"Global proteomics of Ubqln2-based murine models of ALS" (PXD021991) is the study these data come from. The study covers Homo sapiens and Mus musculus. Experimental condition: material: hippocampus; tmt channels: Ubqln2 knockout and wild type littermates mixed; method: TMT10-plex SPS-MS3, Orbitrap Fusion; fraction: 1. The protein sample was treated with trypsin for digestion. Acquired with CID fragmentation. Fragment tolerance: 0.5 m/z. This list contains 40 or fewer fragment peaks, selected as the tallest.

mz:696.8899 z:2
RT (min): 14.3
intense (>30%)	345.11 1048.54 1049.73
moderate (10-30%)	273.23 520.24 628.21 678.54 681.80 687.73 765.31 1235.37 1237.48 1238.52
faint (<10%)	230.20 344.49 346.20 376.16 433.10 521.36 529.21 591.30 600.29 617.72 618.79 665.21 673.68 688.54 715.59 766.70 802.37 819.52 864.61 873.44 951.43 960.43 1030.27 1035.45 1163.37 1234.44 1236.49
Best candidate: (tmt)-DPSVSSASGK(tmt)
Conf.: almost certain, 99%
Modifications: a TMT 6/10/11-plex tag on the N-terminus and a TMT 6/10/11-plex tag on K10
Calculated mass: 1391.7662 Da
Error: -0.7 ppm
Explained intensity: 71%
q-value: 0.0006
Observed mass: 1391.765 Da
Residues whose order the peaks leave open: none
Ions assigned: 376.16 [y1]; 433.10 [y2]; 520.24 [y3]; 591.30 [y4]; 678.54 [y5]; 765.31 [y6]; 864.61 [y7]; 951.43 [y8]; 1048.54 [y9]; 345.11 [b1]; 529.21 [b3]; 628.21 [b4]; 802.37 [b6]; 873.44 [b7]; 960.43 [b8]; 600.29 [a4]; 687.73 [prec-H2O^2]; 521.36 [y3 isotope]; 1049.73 [y9 isotope]